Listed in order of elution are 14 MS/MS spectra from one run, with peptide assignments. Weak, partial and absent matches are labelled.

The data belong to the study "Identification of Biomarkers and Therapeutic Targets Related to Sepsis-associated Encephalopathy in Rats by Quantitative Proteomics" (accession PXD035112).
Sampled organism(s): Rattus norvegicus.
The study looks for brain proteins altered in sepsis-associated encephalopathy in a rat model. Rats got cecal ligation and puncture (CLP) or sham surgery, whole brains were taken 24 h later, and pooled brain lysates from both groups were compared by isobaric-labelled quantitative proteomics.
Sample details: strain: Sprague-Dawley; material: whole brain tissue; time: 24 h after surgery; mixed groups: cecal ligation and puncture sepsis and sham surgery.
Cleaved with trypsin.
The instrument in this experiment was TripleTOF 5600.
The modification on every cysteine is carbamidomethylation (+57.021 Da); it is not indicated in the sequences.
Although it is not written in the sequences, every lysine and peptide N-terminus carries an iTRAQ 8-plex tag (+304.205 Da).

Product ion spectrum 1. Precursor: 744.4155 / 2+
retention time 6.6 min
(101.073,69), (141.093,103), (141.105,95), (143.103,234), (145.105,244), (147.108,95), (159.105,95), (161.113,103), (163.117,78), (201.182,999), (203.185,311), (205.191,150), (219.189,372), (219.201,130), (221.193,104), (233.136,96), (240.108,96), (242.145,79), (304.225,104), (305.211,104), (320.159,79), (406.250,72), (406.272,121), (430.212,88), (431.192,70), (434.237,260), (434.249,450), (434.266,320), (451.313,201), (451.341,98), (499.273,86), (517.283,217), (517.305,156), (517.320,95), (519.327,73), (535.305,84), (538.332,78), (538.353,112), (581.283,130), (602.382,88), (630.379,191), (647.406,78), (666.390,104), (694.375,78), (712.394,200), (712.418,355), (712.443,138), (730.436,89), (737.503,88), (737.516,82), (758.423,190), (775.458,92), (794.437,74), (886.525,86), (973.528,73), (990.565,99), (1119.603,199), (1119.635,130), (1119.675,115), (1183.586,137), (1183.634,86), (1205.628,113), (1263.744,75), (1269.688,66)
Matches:
#1 EM(ox)LQQSK: medium, 70%
#2 anything else: very low, 30%
Observed mass: 1486.816 Da
What each peak is: 451.31 = y(1)+ +K, 434.25 = b(1)+ +E, 581.28 = b(2)+ +M(ox), 694.38 = b(3)+ +L, 517.28 = b(2)-CH4SO+, 758.42 = b(4)-CH4SO+, 406.25 = a(1)+, 712.42 = prec-CH4SO++, 305.21 = intact tag

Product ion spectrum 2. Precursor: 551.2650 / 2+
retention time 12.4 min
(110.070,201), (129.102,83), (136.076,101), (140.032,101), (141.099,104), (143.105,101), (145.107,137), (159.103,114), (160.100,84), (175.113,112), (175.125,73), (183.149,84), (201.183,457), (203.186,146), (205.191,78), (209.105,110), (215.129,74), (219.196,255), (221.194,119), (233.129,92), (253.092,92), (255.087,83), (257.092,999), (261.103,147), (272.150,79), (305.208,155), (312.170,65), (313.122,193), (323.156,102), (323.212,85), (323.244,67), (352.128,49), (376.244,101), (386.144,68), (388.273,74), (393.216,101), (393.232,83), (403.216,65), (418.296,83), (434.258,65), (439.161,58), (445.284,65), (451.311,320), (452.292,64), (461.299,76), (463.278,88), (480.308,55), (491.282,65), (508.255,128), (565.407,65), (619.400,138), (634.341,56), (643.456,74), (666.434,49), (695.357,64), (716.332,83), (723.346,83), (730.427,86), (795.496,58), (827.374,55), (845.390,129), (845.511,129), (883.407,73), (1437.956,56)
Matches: not identified
Observed mass: 1100.515 Da

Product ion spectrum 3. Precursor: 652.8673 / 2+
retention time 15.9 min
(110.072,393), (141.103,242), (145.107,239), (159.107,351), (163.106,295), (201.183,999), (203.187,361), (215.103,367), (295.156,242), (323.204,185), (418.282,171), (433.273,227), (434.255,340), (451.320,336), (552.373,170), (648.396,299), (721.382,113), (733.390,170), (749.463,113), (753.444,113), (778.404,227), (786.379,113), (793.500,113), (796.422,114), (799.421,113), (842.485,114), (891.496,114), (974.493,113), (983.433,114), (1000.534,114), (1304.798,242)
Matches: no confident match
Observed mass: 1303.720 Da

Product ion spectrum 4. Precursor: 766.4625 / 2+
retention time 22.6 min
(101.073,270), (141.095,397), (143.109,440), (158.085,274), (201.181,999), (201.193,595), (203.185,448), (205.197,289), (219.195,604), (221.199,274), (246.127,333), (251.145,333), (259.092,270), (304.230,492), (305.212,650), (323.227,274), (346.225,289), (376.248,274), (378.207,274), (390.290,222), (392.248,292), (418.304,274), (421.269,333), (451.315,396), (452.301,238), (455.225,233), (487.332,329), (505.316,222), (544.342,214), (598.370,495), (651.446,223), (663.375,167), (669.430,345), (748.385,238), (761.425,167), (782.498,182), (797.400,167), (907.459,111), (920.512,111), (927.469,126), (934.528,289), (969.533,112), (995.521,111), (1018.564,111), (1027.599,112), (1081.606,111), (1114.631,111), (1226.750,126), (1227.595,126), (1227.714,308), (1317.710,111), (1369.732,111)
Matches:
#1 ISGTSIAFK: fairly high, 85%
#2 anything else: very low, 15%
Calculated monoisotopic mass: 1530.9231 Da
Bond coverage: 6 of 8
Observed mass: 1530.910 Da
Order not fixed by the main ion series: G3-S5
What each peak is: 451.32 = y(1)+ +K, 598.37 = y(2)+ +F, 669.43 = y(3)+ +A, 782.50 = y(4)+ +I, 1027.60 = y(7)+ +GTS, 1114.63 = y(8)+ +S, 505.32 = b(2)+ +IS, 934.53 = b(7)+, 1081.61 = b(8)+ +F, 544.34 = b(3)-H2O+, 305.21 = intact tag

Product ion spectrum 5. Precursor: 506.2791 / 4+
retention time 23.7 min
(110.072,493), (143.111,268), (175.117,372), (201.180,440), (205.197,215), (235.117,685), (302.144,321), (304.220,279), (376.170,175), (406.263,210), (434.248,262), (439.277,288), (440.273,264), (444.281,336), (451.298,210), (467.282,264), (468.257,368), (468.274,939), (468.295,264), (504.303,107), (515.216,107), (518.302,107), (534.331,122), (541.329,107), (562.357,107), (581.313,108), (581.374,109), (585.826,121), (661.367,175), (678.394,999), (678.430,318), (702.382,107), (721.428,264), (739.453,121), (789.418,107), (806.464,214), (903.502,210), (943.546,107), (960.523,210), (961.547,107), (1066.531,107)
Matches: not identified
Observed mass: 2021.087 Da

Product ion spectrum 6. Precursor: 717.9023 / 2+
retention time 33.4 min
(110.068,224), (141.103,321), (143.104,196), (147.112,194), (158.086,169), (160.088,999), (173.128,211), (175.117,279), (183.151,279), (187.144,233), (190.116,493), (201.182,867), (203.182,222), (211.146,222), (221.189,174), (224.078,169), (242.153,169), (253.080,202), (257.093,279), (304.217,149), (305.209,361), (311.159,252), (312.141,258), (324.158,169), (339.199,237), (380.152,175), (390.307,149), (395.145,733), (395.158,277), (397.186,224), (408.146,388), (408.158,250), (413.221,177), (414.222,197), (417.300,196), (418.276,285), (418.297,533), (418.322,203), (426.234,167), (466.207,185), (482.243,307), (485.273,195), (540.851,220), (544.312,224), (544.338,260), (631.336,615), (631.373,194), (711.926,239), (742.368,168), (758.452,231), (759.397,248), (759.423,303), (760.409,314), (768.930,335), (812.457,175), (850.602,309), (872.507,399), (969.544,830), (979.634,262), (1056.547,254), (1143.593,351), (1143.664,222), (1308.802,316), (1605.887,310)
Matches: no reliable match
Observed mass: 1433.790 Da

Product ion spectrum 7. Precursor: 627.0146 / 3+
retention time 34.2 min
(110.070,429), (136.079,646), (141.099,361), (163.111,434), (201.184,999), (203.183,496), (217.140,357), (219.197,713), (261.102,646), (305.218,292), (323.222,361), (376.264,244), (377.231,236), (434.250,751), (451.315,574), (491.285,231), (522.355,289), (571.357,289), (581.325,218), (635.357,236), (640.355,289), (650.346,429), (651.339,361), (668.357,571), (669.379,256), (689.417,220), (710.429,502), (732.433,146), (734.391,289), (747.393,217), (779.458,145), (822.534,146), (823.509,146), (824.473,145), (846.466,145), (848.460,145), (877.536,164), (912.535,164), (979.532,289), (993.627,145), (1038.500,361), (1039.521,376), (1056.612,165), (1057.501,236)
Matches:
#1 EFSPFGSITSAK: fairly high, 95%
Calculated monoisotopic mass: 1878.0348 Da
Bond coverage: 7 of 11
Species: Rattus norvegicus
Observed mass: 1878.022 Da
Order not fixed by the main ion series: P4-S7, T9-S10
What each peak is: 451.32 = y(1)+ +K, 522.36 = y(2)+ +A, 710.43 = y(4)+ +TS, 823.51 = y(5)+ +I, 434.25 = b(1)+ +E, 581.33 = b(2)+ +F, 668.36 = b(3)+ +S, 650.35 = b(3)-H2O+, 747.39 = b(4)-H2O+, 1038.50 = b(7)-H2O+, 640.36 = a(3)+

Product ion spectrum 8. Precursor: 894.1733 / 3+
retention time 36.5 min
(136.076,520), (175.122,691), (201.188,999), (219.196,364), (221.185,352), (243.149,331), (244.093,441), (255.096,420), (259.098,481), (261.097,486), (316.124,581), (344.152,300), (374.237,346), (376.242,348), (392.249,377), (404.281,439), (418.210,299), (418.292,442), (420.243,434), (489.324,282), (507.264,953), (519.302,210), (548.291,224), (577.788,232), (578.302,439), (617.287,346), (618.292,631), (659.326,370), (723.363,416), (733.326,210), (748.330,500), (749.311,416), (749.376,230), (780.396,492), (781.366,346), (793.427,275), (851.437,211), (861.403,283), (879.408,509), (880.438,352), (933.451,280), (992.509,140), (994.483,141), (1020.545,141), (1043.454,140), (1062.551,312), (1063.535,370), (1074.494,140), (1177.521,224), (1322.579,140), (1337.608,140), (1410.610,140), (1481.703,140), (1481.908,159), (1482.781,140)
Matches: unidentified
Observed mass: 2679.498 Da

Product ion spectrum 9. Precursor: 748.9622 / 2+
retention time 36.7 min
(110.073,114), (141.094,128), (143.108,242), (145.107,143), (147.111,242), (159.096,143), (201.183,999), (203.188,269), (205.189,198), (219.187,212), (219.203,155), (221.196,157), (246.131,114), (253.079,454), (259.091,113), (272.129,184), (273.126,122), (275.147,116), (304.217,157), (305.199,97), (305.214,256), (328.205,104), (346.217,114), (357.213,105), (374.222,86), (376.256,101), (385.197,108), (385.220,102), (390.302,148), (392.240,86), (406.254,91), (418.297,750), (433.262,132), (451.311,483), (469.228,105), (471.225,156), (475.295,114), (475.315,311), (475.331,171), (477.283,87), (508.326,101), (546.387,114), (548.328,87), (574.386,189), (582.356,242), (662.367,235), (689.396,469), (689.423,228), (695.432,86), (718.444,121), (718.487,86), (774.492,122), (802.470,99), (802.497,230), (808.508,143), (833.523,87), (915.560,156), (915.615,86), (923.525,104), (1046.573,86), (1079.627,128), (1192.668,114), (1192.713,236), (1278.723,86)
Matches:
#1 IGVDLIMK: fairly high, 90%
Calculated monoisotopic mass: 1495.9257 Da
Bond coverage: 7 of 7
Species: Rattus norvegicus
Observed mass: 1495.910 Da
Order not fixed by the main ion series: none
What each peak is: 451.31 = y(1)+ +K, 582.36 = y(2)+ +M, 695.43 = y(3)+ +I, 808.51 = y(4)+ +L, 1079.63 = y(7)+ +GVD, 418.30 = b(1)+ +I, 475.32 = b(2)+ +G, 574.39 = b(3)+ +V, 689.42 = b(4)+ +D, 802.50 = b(5)+ +L, 915.56 = b(6)+ +I, 390.30 = a(1)+, 546.39 = a(3)+

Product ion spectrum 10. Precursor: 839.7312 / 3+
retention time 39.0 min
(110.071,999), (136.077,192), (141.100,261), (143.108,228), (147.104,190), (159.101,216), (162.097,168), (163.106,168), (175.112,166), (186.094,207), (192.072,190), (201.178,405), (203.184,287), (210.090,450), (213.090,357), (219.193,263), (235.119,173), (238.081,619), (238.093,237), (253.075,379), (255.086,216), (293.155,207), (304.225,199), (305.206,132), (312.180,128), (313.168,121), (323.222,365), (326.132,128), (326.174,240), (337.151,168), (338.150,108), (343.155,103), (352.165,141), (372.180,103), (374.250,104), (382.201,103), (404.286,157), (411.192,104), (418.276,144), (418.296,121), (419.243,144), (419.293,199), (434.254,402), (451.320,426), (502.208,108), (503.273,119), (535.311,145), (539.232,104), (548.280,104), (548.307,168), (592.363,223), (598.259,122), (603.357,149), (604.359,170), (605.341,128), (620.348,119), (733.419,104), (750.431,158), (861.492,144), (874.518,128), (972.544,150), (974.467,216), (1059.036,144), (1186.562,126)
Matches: none found
Observed mass: 2516.172 Da

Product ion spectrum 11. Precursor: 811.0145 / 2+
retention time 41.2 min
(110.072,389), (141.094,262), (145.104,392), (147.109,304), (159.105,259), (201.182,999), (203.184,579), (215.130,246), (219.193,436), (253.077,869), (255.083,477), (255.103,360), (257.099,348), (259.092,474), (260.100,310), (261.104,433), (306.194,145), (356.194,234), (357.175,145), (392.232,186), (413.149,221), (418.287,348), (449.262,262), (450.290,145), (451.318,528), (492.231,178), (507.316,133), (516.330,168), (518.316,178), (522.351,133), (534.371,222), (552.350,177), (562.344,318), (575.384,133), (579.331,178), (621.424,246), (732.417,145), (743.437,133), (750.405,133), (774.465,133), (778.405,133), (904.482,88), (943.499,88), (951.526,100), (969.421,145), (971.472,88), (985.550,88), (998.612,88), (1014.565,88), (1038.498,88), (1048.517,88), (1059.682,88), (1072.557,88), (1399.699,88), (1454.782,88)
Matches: no confident match
Observed mass: 1620.014 Da

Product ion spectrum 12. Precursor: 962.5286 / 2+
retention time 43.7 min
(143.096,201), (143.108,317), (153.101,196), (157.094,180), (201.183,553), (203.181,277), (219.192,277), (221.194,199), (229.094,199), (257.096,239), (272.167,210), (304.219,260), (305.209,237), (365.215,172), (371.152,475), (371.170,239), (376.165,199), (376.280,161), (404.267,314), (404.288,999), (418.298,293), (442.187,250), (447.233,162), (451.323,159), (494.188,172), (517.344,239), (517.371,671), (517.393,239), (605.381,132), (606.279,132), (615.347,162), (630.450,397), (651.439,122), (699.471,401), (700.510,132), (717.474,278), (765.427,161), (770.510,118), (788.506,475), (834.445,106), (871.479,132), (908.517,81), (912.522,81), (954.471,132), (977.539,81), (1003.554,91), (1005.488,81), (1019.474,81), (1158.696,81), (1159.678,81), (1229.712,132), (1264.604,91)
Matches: not identified
Observed mass: 1923.043 Da

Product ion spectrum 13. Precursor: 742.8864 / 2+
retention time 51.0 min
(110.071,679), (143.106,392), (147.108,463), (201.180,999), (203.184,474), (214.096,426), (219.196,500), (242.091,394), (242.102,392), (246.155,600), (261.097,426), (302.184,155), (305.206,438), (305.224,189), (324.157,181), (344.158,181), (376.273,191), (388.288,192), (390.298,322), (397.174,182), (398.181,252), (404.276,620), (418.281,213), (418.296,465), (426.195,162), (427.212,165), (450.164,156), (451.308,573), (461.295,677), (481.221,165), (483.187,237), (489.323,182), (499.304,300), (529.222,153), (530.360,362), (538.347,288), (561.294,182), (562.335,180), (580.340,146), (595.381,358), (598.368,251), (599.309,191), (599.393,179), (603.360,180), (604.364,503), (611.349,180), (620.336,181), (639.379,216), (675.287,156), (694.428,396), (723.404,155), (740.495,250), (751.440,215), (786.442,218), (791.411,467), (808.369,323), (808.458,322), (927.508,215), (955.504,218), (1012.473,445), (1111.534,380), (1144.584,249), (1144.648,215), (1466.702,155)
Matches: none found
Observed mass: 1483.758 Da

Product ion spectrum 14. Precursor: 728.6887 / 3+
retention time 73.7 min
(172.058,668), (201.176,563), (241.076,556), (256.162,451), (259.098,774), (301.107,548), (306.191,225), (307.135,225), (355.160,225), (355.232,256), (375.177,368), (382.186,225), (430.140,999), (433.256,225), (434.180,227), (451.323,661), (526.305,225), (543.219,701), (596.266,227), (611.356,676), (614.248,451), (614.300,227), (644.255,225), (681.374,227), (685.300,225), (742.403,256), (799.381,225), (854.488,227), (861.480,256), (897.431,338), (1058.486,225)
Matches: unknown
Observed mass: 2183.044 Da